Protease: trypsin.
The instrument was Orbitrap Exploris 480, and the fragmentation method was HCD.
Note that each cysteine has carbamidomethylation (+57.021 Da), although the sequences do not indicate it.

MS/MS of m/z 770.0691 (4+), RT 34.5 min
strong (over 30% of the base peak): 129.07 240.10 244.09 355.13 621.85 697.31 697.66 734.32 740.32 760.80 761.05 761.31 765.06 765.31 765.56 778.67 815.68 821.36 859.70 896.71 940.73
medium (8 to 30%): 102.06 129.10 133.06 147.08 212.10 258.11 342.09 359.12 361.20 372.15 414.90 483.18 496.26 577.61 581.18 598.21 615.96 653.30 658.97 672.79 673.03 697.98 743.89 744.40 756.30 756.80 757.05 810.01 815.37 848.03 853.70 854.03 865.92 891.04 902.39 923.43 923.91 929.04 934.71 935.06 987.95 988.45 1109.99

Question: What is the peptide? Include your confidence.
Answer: EQDQDQDEDEDEDEDQPRKSREWR (prob. 99%)

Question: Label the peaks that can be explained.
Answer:
102.06	a1
240.10	b2-H2O
244.09	QD internal
258.11	b2
355.13	b3-H2O
359.12	DQD internal
361.20	y2
372.15	QDQ internal
414.90	y9(3+)
483.18	b4-H2O
496.26	y11(3+)
577.61	y13(3+)
598.21	b5-H2O
615.96	y14(3+)
621.85	y9(2+)
658.97	y15(3+)
697.31	y16(3+)
740.32	y17(3+)
743.89	y11(2+)
765.56	parent-H2O(4+)
778.67	y18(3+)
821.36	y19(3+)
859.70	y20(3+)
865.92	y13(2+)
902.39	y21(3+)
923.43	y14(2+)
940.73	y22(3+)
987.95	y15(2+)
988.45	y15(2+) 13C
1109.99	y17(2+)

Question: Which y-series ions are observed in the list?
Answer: y2, y9, y11, y13, y14, y15, y16, y17, y18, y19, y20, y21 and y22.